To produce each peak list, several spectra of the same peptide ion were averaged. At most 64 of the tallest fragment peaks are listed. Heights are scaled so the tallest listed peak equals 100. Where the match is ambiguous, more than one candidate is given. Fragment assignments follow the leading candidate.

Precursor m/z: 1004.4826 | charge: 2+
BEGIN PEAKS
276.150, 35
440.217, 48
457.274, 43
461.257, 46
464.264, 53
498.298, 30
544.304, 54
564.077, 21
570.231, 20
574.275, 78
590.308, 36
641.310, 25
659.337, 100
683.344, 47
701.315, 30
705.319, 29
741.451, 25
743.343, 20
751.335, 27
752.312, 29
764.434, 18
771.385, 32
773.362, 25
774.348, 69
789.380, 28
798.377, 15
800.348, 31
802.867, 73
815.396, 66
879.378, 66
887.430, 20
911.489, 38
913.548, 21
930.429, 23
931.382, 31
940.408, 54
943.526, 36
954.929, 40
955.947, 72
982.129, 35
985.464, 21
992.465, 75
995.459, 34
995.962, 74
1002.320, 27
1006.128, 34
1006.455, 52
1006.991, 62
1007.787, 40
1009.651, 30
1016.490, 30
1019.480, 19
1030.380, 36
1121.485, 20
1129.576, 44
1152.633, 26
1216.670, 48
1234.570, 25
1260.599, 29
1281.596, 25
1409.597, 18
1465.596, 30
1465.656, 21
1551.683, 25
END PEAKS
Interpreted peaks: 276.15 is y2, 461.26 is y4, 590.31 is y5, 879.38 is y7, 992.47 is y8, 1121.49 is y9, 1234.57 is y10, 1551.68 is y13, 954.93 is y16++, 457.27 is b4, 544.30 is b5, 659.34 is b6, 774.35 is b7, 887.43 is b8, 1016.49 is b9, 1129.58 is b10, 931.38 is b16++, 641.31 is b6-H2O, 995.46 is precursor-H2O++, 995.96 is precursor-NH3++
First choice: VPFLSDDLEIEC(+57.02)EGKEK
ID confidence: 0.50
Alternative assignments: VPFISDDLEIEC(+57.02)EGKEK (prob. 0.50)

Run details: The specimen is from Zea mays. Fragmentation technique: CID.